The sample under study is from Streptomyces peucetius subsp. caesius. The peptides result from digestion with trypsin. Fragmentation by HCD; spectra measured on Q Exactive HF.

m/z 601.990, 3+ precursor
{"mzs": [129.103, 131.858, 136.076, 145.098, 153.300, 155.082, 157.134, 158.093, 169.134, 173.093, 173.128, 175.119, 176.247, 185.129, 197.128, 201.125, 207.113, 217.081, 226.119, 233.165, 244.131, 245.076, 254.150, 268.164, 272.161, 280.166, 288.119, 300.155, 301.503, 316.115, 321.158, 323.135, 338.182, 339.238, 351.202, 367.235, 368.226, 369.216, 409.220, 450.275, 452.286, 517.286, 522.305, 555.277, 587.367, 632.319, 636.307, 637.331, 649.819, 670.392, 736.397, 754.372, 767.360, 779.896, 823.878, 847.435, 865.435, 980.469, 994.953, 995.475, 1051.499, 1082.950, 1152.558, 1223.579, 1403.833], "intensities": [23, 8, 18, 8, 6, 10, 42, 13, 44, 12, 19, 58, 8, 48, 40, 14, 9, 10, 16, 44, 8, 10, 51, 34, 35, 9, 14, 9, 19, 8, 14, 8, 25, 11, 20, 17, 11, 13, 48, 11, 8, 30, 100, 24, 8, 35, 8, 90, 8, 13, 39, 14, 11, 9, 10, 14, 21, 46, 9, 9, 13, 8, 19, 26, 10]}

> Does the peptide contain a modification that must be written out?
No, none.

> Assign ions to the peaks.
immonium Y at 136.076 | internal-AT-CO at 145.098 | internal-AT-H2O at 155.082 | a2 at 157.134 | y1-NH3 at 158.093 | internal-PV-CO at 169.134 | internal-AT at 173.093 | internal-SI-CO at 173.128 | y1 at 175.119 | b2 at 185.129 | internal-PV at 197.128 | internal-SI at 201.125 | internal-DE-CO at 217.081 | internal-ATA-H2O at 226.119 | internal-ATA at 244.131 | internal-DE at 245.076 | b3-H2O at 254.150 | internal-PVA at 268.164 | b3 at 272.161 | internal-TAD at 288.119 | internal-DLA at 300.155 | internal-ADE at 316.115 | y2-NH3 at 321.158 | y2 at 338.182 | b4-H2O at 367.235 | internal-ASIP at 369.216 | y3 at 409.220 | y4 at 522.305 | internal-PVATAD at 555.277 | y5 at 637.331 | y6 at 736.397 | y7-H2O at 847.435 | y7 at 865.435 | y8 at 980.469 | y9 at 1051.499 | y10 at 1152.558 | y11 at 1223.579

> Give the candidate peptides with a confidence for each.
LASIPVATADEVDLAYR
Confidence: 99%

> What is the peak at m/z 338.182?
m/z 338.182: y2, the last 2 residues (YR), charge 1+.

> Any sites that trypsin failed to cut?
Count: 0.